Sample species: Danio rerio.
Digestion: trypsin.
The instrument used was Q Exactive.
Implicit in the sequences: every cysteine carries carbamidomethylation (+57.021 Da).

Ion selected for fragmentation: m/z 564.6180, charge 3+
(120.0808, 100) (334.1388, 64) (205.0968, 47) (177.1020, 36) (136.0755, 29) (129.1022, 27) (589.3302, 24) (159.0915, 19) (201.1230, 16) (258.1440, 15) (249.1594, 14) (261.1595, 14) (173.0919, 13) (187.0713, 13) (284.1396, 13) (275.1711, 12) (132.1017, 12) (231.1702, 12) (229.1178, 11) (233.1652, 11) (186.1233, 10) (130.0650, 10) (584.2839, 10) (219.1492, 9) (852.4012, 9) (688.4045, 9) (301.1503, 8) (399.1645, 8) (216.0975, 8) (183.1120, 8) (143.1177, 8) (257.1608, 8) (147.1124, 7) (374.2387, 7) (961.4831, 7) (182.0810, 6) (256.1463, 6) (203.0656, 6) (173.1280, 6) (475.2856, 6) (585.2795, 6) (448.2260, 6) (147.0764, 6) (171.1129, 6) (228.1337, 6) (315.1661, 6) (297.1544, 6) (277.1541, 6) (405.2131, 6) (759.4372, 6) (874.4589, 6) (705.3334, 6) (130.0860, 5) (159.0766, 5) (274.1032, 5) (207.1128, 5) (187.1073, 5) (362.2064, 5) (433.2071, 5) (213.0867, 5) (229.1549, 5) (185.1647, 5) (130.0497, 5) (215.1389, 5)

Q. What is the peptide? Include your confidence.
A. GKDPWFSDAVNTVQK
Conf.: high, 99%

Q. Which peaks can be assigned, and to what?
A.
120.0808: immonium F
129.1022: y1-H2O
589.3302: y5
159.0915: immonium W
258.1440: y2-NH3
275.1711: y2
186.1233: b2
584.2839: b5
688.4045: y6
301.1503: b3
399.1645: int DPW
257.1608: y2-H2O
147.1124: y1
374.2387: y3
961.4831: y9
475.2856: y4
315.1661: int VNT
297.1544: int VNT-H2O
759.4372: y7
874.4589: y8
130.0860: y1-NH3
274.1032: int SDA

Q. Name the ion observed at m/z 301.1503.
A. It is b3 at m/z 301.1503: the first 3 residues (GKD), charge 1+.

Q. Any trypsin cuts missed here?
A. Uncut after K2; total 1.